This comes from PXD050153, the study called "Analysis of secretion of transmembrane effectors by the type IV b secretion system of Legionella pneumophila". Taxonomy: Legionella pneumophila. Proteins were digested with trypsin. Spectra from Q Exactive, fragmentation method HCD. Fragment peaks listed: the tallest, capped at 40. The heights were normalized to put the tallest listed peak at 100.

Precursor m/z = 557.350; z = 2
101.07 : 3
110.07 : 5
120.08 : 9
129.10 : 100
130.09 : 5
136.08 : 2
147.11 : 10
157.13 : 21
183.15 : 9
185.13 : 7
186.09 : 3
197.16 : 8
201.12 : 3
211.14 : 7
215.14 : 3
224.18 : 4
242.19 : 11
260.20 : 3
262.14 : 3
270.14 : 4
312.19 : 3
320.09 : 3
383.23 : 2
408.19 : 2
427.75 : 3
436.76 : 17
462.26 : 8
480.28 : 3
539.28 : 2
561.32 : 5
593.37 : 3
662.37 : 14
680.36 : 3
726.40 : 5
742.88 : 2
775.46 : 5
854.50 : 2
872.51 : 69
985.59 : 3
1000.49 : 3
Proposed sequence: KIPLTVSIDK - secure
PTMs: none; Explained intensity: 75%; Bonds covered: 8 of 9; Precursor neutral mass: 1112.685 Da; Residues the ladder does not order: S7-I8
Assigned peaks: 129.10 y1-H2O | 130.09 y1-NH3 | 147.11 y1 | 183.15 IP-CO internal | 201.12 TV internal | 211.14 IP internal | 215.14 LT internal | 224.18 b2-H2O | 242.19 b2 | 262.14 y2 | 312.19 PLT internal | 427.75 y8-H2O^2 | 436.76 y8^2 | 462.26 y4 | 561.32 y5 | 662.37 y6 | 775.46 y7 | 854.50 y8-H2O | 872.51 y8 | 985.59 y9